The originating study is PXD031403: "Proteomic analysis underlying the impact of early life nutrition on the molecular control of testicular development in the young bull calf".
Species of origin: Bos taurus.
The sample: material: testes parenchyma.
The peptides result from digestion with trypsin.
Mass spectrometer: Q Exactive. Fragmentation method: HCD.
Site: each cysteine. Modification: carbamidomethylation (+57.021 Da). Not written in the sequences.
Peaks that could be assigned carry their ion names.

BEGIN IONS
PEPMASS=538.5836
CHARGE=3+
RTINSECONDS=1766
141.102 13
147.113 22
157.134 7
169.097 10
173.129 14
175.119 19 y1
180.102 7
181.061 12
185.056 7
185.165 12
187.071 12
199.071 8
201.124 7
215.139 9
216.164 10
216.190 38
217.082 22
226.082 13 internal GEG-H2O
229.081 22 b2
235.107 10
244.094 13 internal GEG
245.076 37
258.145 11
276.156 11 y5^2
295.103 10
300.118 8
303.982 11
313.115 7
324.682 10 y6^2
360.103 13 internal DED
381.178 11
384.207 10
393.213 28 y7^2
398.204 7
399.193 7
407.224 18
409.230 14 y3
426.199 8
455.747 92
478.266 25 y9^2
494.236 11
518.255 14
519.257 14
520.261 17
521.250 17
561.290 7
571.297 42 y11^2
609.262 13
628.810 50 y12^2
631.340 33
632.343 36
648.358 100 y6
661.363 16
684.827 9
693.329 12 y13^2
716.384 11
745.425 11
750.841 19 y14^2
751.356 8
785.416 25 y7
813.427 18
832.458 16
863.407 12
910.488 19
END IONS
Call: [+42.0106]-ADEDGEGIHPAAPHR (prob. 0.99)
Mods: acetylation on the N-terminus | Calculated mass: 1612.7230 Da | Precursor mass error: +3.7 ppm | Explained intensity: 36% | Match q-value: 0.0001 | Protein: Sorting nexin-27 (SNX27, A5PKA5) | Position in protein: 2-16 | Organism: Bos taurus | Residues the ladder does not order: G5-E6, G7-I8, P13-H14